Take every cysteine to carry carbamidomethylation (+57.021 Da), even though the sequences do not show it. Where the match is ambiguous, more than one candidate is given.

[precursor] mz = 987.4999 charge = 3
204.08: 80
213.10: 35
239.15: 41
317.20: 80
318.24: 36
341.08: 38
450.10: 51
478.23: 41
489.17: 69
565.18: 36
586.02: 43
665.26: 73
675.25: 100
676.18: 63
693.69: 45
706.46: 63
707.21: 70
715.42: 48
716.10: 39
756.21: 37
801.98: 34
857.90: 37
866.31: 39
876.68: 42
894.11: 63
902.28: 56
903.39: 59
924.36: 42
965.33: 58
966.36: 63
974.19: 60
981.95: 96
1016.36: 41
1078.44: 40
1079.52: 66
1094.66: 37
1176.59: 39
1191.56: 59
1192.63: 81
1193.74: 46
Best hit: GLLGHSDADVLLHTVADACLGAVGEGDIGK
Match probability: 99%
Elemental formula: C126H206N36O44S
Theoretical neutral mass: 2959.4709 Da
Bond coverage: 13 of 29
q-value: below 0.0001
Interpreted peaks: y2 at 204.08, y3 at 317.20, b4 or b7²⁺ at 341.08, b5 at 478.23, y5 at 489.17, b6 at 565.18, y7 at 675.25, b14²⁺ at 715.42, b17²⁺ at 857.90, b9 at 866.31, y10 at 902.28, b10 at 965.33, b11 at 1078.44, b12 at 1191.56

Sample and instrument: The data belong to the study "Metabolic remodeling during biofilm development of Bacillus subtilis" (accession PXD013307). The sample material stems from Bacillus subtilis subsp. subtilis NCIB 3610 = ATCC 6051 = DSM 10. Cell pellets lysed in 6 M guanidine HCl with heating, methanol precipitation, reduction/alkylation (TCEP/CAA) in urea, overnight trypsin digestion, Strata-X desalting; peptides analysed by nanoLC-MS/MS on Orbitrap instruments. Experimental condition: strain: NCIB 3610; material: pellicle biofilm cells; time: 32 h. The protease used was trypsin. MS2 fragmentation method: HCD. Fragment tolerance: 0.5 m/z.